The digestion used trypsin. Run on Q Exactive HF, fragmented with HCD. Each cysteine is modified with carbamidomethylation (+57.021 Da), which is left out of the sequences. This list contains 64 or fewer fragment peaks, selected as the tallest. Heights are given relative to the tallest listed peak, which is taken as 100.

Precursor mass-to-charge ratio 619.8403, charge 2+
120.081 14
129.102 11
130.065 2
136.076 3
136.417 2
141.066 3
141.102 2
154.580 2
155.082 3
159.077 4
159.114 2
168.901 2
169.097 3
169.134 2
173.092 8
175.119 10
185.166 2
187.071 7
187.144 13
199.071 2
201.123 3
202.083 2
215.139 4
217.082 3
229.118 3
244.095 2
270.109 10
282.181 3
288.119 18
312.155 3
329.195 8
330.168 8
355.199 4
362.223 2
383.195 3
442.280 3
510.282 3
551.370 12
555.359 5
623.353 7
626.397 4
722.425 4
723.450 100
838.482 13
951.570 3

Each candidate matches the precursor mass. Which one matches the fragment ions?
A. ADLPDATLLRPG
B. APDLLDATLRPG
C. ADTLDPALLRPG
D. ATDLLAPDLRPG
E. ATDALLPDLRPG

The answer is C, ADTLDPALLRPG. b and y ions that find a matching peak: 5 for A, 4 for B, 11 for C, 6 for D and 5 for E.

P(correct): 99%
Annotation:
int PA-CO 141.102
y2-H2O 155.082
a2 159.077
int PA 169.097
y2 173.092
b2 187.071
int TL-CO 187.144
int DT-H2O 199.071
int LD-CO 201.123
int TL 215.139
int DT 217.082
int LD 229.118
b3-H2O 270.109
int PAL 282.181
b3 288.119
int DTL-H2O 312.155
y3 329.195
int DTL 330.168
y7++ 362.223
b4-H2O 383.195
y4 442.280
int PALLR 551.370
y5 555.359
y6 626.397
y7 723.450
y8 838.482
y9 951.570